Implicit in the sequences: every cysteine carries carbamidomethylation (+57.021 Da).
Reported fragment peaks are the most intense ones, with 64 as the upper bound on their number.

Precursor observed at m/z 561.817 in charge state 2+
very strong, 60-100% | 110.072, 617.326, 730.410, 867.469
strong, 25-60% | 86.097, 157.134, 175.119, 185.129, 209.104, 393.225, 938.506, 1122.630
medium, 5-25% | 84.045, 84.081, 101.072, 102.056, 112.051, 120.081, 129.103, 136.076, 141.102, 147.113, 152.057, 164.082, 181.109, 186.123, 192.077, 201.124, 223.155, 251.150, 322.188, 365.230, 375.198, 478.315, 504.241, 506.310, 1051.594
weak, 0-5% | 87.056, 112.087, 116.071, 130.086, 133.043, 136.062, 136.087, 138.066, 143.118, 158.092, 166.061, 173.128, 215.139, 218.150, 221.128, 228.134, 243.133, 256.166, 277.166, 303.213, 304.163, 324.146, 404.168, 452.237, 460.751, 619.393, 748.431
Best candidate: ALAHLLEAER
Reliability: confident
Chemical formula: C49H83N15O15
Intensity explained: 84%
Bonds covered: 9 of 9
Source protein: ProSAAS (Pcsk1n, Q9QXV0)
Organism: Mus musculus
Ion assignments: 867.469: y7 | 730.410: y6 | 110.072: imm. H | 617.326: y5 | 938.506: y8 | 86.097: imm. L/I | 157.134: a2 | 1122.630: precursor | 185.129: b2 | 209.104: int. AH | 175.119: y1 | 393.225: b4 | 365.230: a4 | 251.150: int. HL | 504.241: y4 | 375.198: y3 | 322.188: int. LAH | 181.109: int. AH-CO | 506.310: b5 | 223.155: int. HL-CO | 1051.594: y9 | 478.315: a5 | 102.056: imm. E | 84.045: imm. E-H2O | 158.092: y1-NH3 | 304.163: y2 | 256.166: b3 | 215.139: int. LE-CO | 112.087: imm. R-NH3 | 460.751: y8-H2O^2 | 243.133: int. LE | 619.393: b6 | 748.431: b7

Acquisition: Organism of origin: Mus musculus. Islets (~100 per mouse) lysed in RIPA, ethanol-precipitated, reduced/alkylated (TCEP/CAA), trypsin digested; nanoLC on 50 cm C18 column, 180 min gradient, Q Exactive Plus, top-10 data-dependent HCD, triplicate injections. Sample details: strain: NOD; material: pancreatic islets. Cleavage enzyme: trypsin. The software merged each recognised isotope cluster into one peak at charge 1.